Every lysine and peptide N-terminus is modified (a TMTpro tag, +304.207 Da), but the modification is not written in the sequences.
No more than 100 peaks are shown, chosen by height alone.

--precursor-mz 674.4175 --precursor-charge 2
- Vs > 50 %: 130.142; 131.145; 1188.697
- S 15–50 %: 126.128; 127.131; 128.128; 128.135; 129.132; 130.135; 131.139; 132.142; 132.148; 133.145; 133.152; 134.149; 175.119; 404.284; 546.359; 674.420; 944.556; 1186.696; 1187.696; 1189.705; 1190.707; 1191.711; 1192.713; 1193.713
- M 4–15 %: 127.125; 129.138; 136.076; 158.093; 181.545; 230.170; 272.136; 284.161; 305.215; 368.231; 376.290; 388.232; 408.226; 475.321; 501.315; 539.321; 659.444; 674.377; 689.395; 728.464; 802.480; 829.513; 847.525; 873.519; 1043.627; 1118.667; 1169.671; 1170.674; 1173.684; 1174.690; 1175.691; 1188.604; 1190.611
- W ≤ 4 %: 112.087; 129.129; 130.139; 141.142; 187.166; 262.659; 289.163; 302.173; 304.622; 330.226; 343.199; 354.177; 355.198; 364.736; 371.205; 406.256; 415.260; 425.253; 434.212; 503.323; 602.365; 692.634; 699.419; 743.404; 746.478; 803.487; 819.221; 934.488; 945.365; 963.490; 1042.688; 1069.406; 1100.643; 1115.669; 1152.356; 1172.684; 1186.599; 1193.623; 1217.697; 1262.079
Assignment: VAAISTIVNR
Conf.: 0.99
Not ruled out: none
Mods: only the fixed ones; Calculated mass: 1346.8206 Da; Precursor mass error: -0.1 ppm; Bonds covered: 9 of 9; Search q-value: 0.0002; From protein: Calcium-independent phospholipase A2-gamma (Pnpla8, Q8K1N1); Protein positions: 556-565
Fragment matches: 175.119 y1, 289.163 y2, 388.232 y3, 501.315 y4, 602.365 y5, 689.395 y6, 802.480 y7, 873.519 y8, 944.556 y9, 404.284 b1, 475.321 b2, 546.359 b3, 659.444 b4, 746.478 b5, 847.525 b6, 158.093 y1-17, 272.136 y2-17, 371.205 y3-17, 728.464 b5-18, 829.513 b6-18, 376.290 a1, 674.420 precursor^2, 284.161 IST-18 internal, 302.173 IST internal, 343.199 AAIS internal, 415.260 ISTI internal, 112.087 imm. R-17, 305.215 intact tag, 126.128 reporter, 127.125 reporter, 127.131 reporter, 128.128 reporter, 128.135 reporter, 129.129 reporter, 129.132 reporter, 129.138 reporter, 130.135 reporter, 130.139 reporter, 130.142 reporter, 131.139 reporter, 131.145 reporter, 132.142 reporter, 132.148 reporter, 133.145 reporter, 133.152 reporter, 134.149 reporter, 803.487 y7+i

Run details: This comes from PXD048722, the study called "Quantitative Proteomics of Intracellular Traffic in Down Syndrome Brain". The biological material was derived from Mus musculus. Recorded for this sample: strain: Ts65Dn x B6C3F1 offspring; material: cerebral cortex synaptic fraction; extract: Triton-insoluble synaptic fraction. Digestion was done with trypsin. Note that the instrument was Orbitrap Fusion.